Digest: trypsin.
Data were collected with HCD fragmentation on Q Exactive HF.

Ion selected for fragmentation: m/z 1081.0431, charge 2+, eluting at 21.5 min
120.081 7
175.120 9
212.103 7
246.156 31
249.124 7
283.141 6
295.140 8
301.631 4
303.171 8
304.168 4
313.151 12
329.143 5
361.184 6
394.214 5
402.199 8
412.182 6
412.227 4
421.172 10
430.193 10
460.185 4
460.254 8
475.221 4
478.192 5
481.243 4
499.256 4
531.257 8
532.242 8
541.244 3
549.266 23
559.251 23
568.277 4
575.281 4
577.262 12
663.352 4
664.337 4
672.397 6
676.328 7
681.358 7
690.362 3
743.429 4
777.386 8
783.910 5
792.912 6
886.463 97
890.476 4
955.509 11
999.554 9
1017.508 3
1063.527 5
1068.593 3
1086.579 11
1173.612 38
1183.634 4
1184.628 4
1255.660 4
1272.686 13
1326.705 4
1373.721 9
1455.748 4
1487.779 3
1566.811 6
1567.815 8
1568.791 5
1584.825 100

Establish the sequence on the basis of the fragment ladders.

From precursor m/z 1081.0431 and charge 2+, the neutral mass comes to 2160.072 Da.

Stepping through the y ions from the C-terminus, beginning from water plus a proton (19.018):
y1 175.120: +156.102 = R
y2 246.156: +71.036 = A
y3 361.184: +115.028 = D
y4 460.254: +99.070 = V
y5 575.281: +115.027 = D
y6 676.328: +101.047 = T
y8 886.463: +210.135 = perhaps L/I + P (order unknown)
y9 999.554: +113.091 = L/I
y10 1086.579: +87.025 = S
y11 1173.612: +87.033 = S
y12 1272.686: +99.074 = V
y13 1373.721: +101.035 = T
y14 1487.779: +114.058 = N
y15 1584.825: +97.046 = P
Gap between the last y ion and the whole peptide (MH+): 576.25 = an unread stretch

Take a proton (1.007) as the start and read the b series from the N-terminus:
b2 249.124: +248.117 = perhaps F + T (order unknown)
b4 421.172: +172.048 = perhaps D + G (order unknown)
b5 478.192: +57.020 = G
b6 577.262: +99.070 = V

From these steps alone: <gap 248.117><gap 172.048>GVPNTVSSL<gap 210.135>TDVDAR. Mass does not tell L from I, so L stands for either.

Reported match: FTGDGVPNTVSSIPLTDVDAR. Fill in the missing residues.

248.117 Da is FT, whose residues add up to 248.116.
172.048 Da is GD, whose residues add up to 172.048.
210.135 Da is PL, whose residues add up to 210.137.
The whole peptide comes to 2160.070 Da, against 2160.072 measured.

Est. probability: 99%
Peak identities:
1584.83: y15
886.46: y8
1173.61: y11
246.16: y2
549.27: a6
559.25: b6-H2O
1272.69: y12
313.15: internal PNT
577.26: b6
1086.58: y10
421.17: b4
1373.72: y13
999.55: y9
175.12: y1
460.25: y4
1567.82: y15-NH3
402.20: internal NTVS
295.14: internal PNT-H2O
249.12: b2
212.10: internal PN
120.08: imm F
676.33: y6
792.91: y15 2+
1566.81: y15-H2O
361.18: y3
478.19: b5
329.14: internal GDGV
1568.79: b16-H2O
783.91: y15-H2O 2+
460.19: b5-H2O
575.28: y5
499.26: internal PNTVS
1255.66: y12-NH3
1487.78: y14